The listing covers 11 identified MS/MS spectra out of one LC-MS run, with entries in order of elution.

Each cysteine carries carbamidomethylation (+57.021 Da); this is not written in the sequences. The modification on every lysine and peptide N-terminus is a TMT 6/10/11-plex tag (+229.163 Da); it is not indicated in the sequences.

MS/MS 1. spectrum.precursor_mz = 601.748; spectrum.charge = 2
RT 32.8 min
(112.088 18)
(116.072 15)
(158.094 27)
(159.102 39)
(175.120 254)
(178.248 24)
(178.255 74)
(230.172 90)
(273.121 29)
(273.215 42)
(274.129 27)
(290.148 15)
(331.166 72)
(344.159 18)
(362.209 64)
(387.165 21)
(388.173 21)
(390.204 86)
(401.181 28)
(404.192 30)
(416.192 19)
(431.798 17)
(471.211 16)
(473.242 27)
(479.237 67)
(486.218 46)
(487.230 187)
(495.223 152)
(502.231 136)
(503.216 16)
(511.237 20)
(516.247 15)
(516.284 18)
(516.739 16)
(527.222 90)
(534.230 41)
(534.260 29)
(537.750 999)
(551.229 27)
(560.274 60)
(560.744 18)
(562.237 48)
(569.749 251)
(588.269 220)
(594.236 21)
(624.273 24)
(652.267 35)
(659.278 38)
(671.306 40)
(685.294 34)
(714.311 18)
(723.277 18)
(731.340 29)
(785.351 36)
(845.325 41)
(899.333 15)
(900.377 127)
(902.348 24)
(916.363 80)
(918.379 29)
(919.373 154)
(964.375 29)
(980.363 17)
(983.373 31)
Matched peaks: 175.120 = y1; 569.749 = parent-CH4SO^2; 588.269 = b3-CH4SO; 487.230 = y4-CH4SO; 230.172 = intact tag; 390.204 = b1; 362.209 = a1; 652.267 = b3; 404.192 = y3; 273.121 = y2-NH3; 964.375 = b6-CH4SO; 551.229 = y4; 158.094 = y1-NH3; 473.242 = b2-CH4SO; 624.273 = a3; 387.165 = y3-NH3; 112.088 = immonium R-NH3; 290.148 = y2
Likeliest peptide: CM[Oxidation]DM[Oxidation]NDR - strong, 90%
Elemental formula: C41[13C]4H76N13[15N]O18S3 | Organism: Desulfitobacterium hafniense | Order taken from the database: M2-D3

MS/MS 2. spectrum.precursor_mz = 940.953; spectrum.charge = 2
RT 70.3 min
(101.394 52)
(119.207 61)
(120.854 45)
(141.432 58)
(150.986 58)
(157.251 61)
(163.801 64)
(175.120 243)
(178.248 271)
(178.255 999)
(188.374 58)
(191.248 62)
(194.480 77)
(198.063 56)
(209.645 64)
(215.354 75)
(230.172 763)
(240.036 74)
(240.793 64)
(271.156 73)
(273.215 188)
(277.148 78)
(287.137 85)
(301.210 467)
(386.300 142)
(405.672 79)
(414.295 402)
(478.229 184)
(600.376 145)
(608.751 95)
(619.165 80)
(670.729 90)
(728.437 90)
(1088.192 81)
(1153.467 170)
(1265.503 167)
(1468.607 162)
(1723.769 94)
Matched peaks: 230.172 = intact tag; 301.210 = b1; 414.295 = b2; 175.120 = y1; 273.215 = a1; 478.229 = y4; 1153.467 = y11; 600.376 = b3; 386.300 = a2; 728.437 = b4; 287.137 = y2-NH3
Likeliest peptide: ALWQGSGSEEESSER - strong, 90%
Elemental formula: C75[13C]4H122N21[15N]O31 | Organism: Desulfitobacterium hafniense | Order taken from the database: G5-E11, S12-E14

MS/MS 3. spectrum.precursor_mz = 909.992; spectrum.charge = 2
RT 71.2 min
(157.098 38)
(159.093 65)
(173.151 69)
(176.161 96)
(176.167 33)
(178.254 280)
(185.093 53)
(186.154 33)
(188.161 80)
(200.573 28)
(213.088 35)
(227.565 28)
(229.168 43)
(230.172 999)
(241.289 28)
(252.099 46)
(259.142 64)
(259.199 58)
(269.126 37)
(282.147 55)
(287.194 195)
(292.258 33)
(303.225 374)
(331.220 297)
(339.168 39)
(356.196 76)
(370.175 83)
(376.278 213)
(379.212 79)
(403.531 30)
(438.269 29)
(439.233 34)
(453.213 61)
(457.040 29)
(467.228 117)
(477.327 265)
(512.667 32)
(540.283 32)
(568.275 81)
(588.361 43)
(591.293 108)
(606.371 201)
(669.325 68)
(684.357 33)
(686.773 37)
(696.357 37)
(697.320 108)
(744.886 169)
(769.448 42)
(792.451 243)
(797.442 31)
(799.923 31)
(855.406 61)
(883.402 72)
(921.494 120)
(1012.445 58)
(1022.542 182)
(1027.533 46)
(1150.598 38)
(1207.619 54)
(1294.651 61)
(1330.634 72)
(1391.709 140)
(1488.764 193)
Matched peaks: 230.172 = intact tag; 303.225 = a1; 331.220 = b1; 477.327 = y2; 792.451 = y4; 376.278 = y1; 606.371 = y3; 1488.764 = y11; 1022.542 = y6; 744.886 = y11^2; 1391.709 = y10; 921.494 = y5; 467.228 = int. PPSGQ; 370.175 = int. PSGQ; 568.275 = int. PPSGQT; 159.093 = immonium W; 1294.651 = y9; 282.147 = int. PPS; 1207.619 = y8; 185.093 = int. PS; 1027.533 = b8; 588.361 = y3-H2O; 769.448 = a6; 339.168 = int. PPSG; 157.098 = int. PS-CO; 1150.598 = y7; 696.357 = y10^2; 797.442 = b6
Likeliest peptide: TPPSGQTEWETK - very strong, 99%
Elemental formula: C75[13C]8H129N17[15N]2O26 | Organism: Desulfitobacterium hafniense | Order taken from the database: none

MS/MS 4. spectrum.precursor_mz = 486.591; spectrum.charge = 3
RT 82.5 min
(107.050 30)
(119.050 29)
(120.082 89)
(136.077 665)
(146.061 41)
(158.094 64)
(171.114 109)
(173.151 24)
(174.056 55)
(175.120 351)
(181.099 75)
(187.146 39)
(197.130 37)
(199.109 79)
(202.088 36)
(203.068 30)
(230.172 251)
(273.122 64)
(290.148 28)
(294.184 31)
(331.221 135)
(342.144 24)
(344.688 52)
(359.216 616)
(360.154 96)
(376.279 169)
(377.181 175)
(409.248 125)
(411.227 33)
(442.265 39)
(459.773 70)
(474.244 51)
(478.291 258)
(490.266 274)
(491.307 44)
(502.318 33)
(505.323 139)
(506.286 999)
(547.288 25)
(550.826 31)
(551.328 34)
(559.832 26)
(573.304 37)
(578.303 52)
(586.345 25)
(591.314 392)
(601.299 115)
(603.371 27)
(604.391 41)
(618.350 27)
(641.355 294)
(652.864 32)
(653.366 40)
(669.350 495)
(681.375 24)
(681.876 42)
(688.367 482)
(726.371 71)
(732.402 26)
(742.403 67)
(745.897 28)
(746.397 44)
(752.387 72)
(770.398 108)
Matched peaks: 506.286 = b2; 136.077 = immonium Y; 359.216 = b1; 669.350 = b3; 688.367 = y6; 591.314 = y5; 175.120 = y1; 641.355 = a3; 490.266 = y4; 478.291 = a2; 230.172 = intact tag; 377.181 = y3; 331.221 = a1; 171.114 = int. TP-CO; 770.398 = b4; 360.154 = y3-NH3; 120.082 = immonium F; 199.109 = int. TP; 181.099 = int. TP-H2O; 752.387 = b4-H2O; 742.403 = a4; 273.122 = y2-NH3; 158.094 = y1-NH3; 344.688 = y6^2; 573.304 = y5-H2O; 203.068 = int. SD; 290.148 = y2
Likeliest peptide: EFYTPTLSDR - very strong, 99%
Elemental formula: C63[13C]4H101N14[15N]O21 | Organism: Desulfitobacterium hafniense | Order taken from the database: none

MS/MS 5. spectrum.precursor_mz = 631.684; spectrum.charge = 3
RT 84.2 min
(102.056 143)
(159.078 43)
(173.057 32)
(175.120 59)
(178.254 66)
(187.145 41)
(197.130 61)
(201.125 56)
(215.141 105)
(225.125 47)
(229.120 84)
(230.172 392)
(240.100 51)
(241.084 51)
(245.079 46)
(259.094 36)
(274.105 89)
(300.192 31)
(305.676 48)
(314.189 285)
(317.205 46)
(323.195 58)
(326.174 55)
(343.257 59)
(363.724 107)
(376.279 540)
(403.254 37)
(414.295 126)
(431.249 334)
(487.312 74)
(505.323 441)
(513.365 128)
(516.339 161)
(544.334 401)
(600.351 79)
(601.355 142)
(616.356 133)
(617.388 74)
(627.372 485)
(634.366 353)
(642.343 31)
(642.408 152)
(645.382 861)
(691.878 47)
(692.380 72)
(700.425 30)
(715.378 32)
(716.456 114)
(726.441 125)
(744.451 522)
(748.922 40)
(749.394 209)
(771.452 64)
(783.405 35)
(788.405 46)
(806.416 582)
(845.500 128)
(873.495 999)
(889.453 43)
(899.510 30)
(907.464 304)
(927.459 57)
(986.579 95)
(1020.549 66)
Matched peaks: 873.495 = b6; 645.382 = b4; 806.416 = y5; 376.279 = y1; 744.451 = b5; 627.372 = b4-H2O; 505.323 = y2; 544.334 = b3; 230.172 = intact tag; 634.366 = y3; 431.249 = b2; 907.464 = y6; 749.394 = y4; 516.339 = a3; 102.056 = immonium E; 616.356 = y3-H2O; 845.500 = a6; 726.441 = b5-H2O; 716.456 = a5; 215.141 = int. LT; 986.579 = b7; 274.105 = int. TGD; 229.120 = int. VE; 487.312 = y2-H2O; 617.388 = a4; 1020.549 = y7; 197.130 = int. LT-H2O; 201.125 = int. TV; 241.084 = int. EE-H2O; 788.405 = y5-H2O; 245.079 = int. DE; 317.205 = b1; 889.453 = y6-H2O; 159.078 = int. TG; 187.145 = int. LT-CO; 403.254 = a2; 259.094 = int. EE; 173.057 = int. GD
Likeliest peptide: SNLTVELTGDEEK - very strong, 99%
Elemental formula: C75[13C]8H139N17[15N]2O30 | Organism: Desulfitobacterium hafniense | Order taken from the database: none

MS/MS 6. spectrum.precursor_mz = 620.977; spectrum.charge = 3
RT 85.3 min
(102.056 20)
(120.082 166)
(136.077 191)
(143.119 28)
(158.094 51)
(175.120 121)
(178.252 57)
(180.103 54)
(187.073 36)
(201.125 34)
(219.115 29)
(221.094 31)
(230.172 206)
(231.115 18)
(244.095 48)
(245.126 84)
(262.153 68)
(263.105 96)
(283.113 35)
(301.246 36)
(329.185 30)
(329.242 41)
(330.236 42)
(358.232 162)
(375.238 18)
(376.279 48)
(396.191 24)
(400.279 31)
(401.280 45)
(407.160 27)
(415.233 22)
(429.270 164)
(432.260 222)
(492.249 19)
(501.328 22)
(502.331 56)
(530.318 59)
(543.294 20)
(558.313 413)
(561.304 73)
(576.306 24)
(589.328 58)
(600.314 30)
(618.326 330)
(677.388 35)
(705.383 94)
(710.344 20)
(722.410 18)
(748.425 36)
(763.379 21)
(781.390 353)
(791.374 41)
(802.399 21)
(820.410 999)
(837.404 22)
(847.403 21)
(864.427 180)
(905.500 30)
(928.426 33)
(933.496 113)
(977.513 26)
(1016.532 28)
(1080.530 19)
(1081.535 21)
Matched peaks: 820.410 = b5; 558.313 = b3; 781.390 = y7; 618.326 = y6; 432.260 = y4; 230.172 = intact tag; 136.077 = immonium Y; 864.427 = y8-CH4SO; 120.082 = immonium F; 429.270 = b2; 358.232 = b1; 175.120 = y1; 933.496 = b6; 263.105 = int. FD; 705.383 = b4; 245.126 = y2-NH3; 561.304 = y5; 262.153 = y2; 530.318 = a3; 158.094 = y1-NH3; 244.095 = int. GEG; 330.236 = a1; 187.073 = int. GE; 677.388 = a4; 201.125 = int. IS; 928.426 = y8; 221.094 = int. YG; 600.314 = y6-H2O; 905.500 = a6; 1016.532 = b7-CH4SO; 407.160 = int. YGEG; 977.513 = y9-CH4SO; 415.233 = y4-NH3; 1081.535 = b7 M+1; 763.379 = y7-H2O; 802.399 = b5-H2O; 543.294 = y5-H2O; 102.056 = immonium E; 1080.530 = b7; 375.238 = y3
Likeliest peptide: QAEFDIM[Oxidation]YGEGISR - very strong, 99%
Elemental formula: C78[13C]4H126N19[15N]O27S | Organism: Desulfitobacterium hafniense | Order taken from the database: none

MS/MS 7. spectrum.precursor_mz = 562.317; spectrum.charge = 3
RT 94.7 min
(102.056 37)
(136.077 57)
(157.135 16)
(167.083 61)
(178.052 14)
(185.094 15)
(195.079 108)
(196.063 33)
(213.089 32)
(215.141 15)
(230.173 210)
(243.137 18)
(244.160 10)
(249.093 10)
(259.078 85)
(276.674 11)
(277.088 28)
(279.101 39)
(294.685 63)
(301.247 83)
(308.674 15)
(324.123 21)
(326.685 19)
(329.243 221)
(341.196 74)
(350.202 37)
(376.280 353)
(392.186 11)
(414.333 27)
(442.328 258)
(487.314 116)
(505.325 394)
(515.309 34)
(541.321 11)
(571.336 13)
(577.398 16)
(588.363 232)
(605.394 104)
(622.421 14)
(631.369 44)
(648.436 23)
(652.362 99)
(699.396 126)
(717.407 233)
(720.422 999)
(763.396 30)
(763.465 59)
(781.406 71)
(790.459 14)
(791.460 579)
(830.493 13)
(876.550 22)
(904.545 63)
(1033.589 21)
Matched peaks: 720.422 = b4; 791.460 = b5; 505.325 = y2; 376.280 = y1; 442.328 = b2; 717.407 = y4-CH4SO; 588.363 = y3-CH4SO; 329.243 = b1; 230.173 = intact tag; 487.314 = y2-H2O; 605.394 = b3; 652.362 = y3; 259.078 = int. EM[Oxidation]-H2O; 301.247 = a1; 781.406 = y4; 904.545 = b6; 294.685 = y3-CH4SO^2; 763.465 = a5; 136.077 = immonium Y; 279.101 = int. YD; 102.056 = immonium E; 763.396 = y4-H2O; 277.088 = int. EM[Oxidation]; 414.333 = a2; 876.550 = a6; 1033.589 = b7; 326.685 = y3^2; 243.137 = int. IE; 577.398 = a3; 215.141 = int. IE-CO; 830.493 = y5-CH4SO; 392.186 = int. IYD; 249.093 = int. EM[Oxidation]-CO; 244.160 = y2-H2O^2
Likeliest peptide: VIYDAIEM[Oxidation]EK - very strong, 99%
Elemental formula: C70[13C]8H127N13[15N]2O23S | Organism: Desulfitobacterium hafniense | Order taken from the database: none

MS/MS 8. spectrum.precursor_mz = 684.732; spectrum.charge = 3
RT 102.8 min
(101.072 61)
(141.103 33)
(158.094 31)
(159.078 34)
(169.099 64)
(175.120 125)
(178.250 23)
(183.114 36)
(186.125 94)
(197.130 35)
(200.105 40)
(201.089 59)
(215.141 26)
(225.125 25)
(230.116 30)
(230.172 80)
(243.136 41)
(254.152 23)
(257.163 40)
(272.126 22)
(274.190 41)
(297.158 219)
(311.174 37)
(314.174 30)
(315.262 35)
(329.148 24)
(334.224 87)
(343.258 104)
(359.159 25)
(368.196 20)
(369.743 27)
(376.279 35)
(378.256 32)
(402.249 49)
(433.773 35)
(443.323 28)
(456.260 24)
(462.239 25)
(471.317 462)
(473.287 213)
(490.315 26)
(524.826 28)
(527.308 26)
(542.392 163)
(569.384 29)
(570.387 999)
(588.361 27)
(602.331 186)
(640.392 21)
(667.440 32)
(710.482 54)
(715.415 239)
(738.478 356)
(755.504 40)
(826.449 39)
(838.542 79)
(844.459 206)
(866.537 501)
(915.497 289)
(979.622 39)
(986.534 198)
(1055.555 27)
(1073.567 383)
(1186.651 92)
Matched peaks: 570.387 = b3; 866.537 = b6; 471.317 = b2; 1073.567 = y10; 738.478 = b5; 915.497 = y8; 715.415 = y6; 297.158 = int. PAQ; 473.287 = y4; 844.459 = y7; 986.534 = y9; 602.331 = y5; 542.392 = a3; 175.120 = y1; 343.258 = b1; 1186.651 = y11; 230.172 = intact tag; 838.542 = a6; 169.099 = int. PA; 101.072 = immonium Q; 201.089 = int. AE; 710.482 = a5; 402.249 = y3; 274.190 = y2; 243.136 = int. EL; 200.105 = int. AQ; 257.163 = y2-NH3; 979.622 = b7; 826.449 = y7-H2O; 315.262 = a1; 197.130 = int. VP; 159.078 = int. SA; 141.103 = int. PA-CO; 667.440 = b4; 158.094 = y1-NH3; 314.174 = int. AEL; 230.116 = int. SAA; 443.323 = a2; 1055.555 = y10-H2O; 215.141 = int. EL-CO; 359.159 = int. SAAE; 225.125 = int. EL-H2O; 456.260 = y4-NH3; 329.148 = int. EAQ; 272.126 = int. AAE
Likeliest peptide: IQVPAQISAAELEAQVR - very strong, 99%
Elemental formula: C87[13C]4H155N24[15N]O28 | Organism: Desulfitobacterium hafniense | Order taken from the database: none

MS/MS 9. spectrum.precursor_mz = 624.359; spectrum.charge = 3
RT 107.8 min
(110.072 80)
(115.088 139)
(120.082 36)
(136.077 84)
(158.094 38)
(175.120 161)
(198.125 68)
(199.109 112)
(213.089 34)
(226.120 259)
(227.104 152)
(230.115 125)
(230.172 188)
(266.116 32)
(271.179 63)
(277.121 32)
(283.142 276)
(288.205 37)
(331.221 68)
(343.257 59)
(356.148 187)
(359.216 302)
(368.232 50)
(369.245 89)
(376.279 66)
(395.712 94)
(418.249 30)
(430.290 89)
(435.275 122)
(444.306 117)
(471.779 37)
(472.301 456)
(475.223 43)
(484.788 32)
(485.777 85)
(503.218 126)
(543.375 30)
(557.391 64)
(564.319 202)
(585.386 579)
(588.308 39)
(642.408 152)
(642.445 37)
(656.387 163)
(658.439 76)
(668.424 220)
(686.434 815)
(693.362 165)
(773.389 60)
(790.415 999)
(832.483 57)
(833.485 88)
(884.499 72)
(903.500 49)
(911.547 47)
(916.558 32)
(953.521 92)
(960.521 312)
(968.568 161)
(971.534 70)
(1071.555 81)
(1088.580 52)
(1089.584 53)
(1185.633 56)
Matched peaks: 790.415 = y6; 686.434 = b4; 585.386 = b3; 472.301 = b2; 960.521 = y8; 359.216 = b1; 283.142 = int. PQG; 226.120 = int. PQ; 668.424 = b4-H2O; 564.319 = y4; 230.172 = intact tag; 356.148 = int. PEE; 693.362 = y5; 175.120 = y1; 968.568 = b7; 227.104 = int. PE; 503.218 = int. PEEF; 435.275 = y3; 444.306 = a2; 199.109 = int. TP; 395.712 = y6^2; 1071.555 = y9-NH3; 658.439 = a4; 331.221 = a1; 198.125 = int. PQ-CO; 557.391 = a3; 271.179 = y2-NH3; 773.389 = y6-NH3; 1185.633 = y10; 1089.584 = y9 M+1; 1088.580 = y9; 903.500 = y7; 911.547 = b6; 158.094 = y1-NH3; 288.205 = y2; 120.082 = immonium F; 277.121 = int. EF; 418.249 = y3-NH3
Likeliest peptide: EILTPQGLPEEFIR - very strong, 99%
Elemental formula: C83[13C]4H140N19[15N]O25 | Organism: Desulfitobacterium hafniense | Order taken from the database: none

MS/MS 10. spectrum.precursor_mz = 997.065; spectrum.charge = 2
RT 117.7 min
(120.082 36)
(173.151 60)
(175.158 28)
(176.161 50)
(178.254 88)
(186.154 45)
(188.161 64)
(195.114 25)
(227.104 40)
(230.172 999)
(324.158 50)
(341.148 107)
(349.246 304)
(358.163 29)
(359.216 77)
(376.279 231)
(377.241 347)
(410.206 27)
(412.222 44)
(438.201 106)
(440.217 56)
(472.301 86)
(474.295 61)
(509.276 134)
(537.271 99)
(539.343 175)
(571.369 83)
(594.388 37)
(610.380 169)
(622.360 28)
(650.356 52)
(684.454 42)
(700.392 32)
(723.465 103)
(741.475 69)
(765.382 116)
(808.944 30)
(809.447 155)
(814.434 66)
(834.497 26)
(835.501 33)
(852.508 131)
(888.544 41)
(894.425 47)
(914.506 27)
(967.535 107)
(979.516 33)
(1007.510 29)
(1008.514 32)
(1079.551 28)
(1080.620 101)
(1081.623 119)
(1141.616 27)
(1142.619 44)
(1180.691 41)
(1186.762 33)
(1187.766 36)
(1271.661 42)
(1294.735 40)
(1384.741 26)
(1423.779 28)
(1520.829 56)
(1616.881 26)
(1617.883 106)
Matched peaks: 230.172 = intact tag; 377.241 = b1; 349.246 = a1; 376.279 = y1; 539.343 = y2; 610.380 = y3; 852.508 = y5; 1081.623 = y7 M+1; 967.535 = y6; 341.148 = int. PEN; 438.201 = int. PPEN; 723.465 = y4; 1080.620 = y7; 537.271 = int. PPENV; 814.434 = b5; 474.295 = b2; 440.217 = int. PENV; 650.356 = int. PPENVL; 324.158 = int. PPE; 120.082 = immonium F; 700.392 = b4; 808.944 = y12^2; 358.163 = int. LDE; 1141.616 = b8; 834.497 = y5-H2O; 1616.881 = y12
Likeliest peptide: FPPENVLDELAYK - very strong, 99%
Elemental formula: C88[13C]8H147N17[15N]2O26 | Organism: Desulfitobacterium hafniense | Order taken from the database: P3-E4

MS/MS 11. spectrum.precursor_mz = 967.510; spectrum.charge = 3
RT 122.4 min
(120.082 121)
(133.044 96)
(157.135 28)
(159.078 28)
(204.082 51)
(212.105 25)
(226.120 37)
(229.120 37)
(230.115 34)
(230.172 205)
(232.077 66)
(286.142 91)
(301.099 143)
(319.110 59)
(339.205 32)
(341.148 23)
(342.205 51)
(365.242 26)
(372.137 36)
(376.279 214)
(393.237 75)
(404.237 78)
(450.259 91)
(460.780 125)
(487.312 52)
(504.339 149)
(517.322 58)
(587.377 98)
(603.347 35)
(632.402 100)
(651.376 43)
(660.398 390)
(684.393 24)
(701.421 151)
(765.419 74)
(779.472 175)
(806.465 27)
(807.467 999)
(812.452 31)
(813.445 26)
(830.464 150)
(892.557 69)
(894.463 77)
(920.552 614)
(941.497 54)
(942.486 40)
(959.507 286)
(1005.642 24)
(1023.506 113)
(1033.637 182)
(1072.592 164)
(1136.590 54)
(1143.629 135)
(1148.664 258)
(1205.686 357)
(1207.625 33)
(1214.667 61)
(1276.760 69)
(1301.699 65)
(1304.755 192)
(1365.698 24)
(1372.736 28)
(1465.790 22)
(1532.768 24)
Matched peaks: 807.467 = b5; 920.552 = b6; 660.398 = b4; 1205.686 = b9; 959.507 = y6-CH4SO; 1148.664 = b8; 376.279 = y1; 230.172 = intact tag; 1304.755 = b10; 1033.637 = b7; 779.472 = a5; 1072.592 = y7-CH4SO; 701.421 = y4-CH4SO; 830.464 = y5-CH4SO; 504.339 = y2; 301.099 = int. CAS-H2O; 1143.629 = y8-CH4SO; 120.082 = immonium F; 1023.506 = y6; 632.402 = a4; 587.377 = y3-CH4SO; 133.044 = immonium C(cam); 286.142 = int. LDG; 450.259 = b2; 894.463 = y5; 393.237 = b1; 765.419 = y4; 892.557 = a6; 1276.760 = a10; 232.077 = int. CA; 1301.699 = y10-CH4SO; 1214.667 = y9-CH4SO; 319.110 = int. CAS; 1136.590 = y7; 487.312 = y2-NH3; 342.205 = int. ILD; 204.082 = int. CA-CO; 651.376 = y3; 229.120 = int. LD; 230.115 = int. ASA; 1207.625 = y8; 1372.736 = y11-CH4SO; 159.078 = int. AS; 365.242 = a1; 212.105 = int. ASA-H2O; 1532.768 = y12-CH4SO; 1005.642 = a7; 1365.698 = y10
Likeliest peptide: YGPLFILDGVCASAAIEENM[Oxidation]QK - very strong, 99%
Elemental formula: C123[13C]8H208N28[15N]2O39S2 | Organism: Desulfitobacterium hafniense | Order taken from the database: P3-L4, C11-A12, S13-A14

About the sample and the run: Organism of origin: Desulfitobacterium hafniense DCB-2. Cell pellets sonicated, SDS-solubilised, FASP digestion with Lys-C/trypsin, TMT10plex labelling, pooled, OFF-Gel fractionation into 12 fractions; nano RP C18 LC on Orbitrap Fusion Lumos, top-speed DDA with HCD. Conditions of this sample: strain: DCB-2; material: cells; extract: OFF-Gel peptide fraction; fraction: 01. Proteins were cut into peptides with trypsin. The instrument was Orbitrap Fusion Lumos, and the fragmentation method was HCD.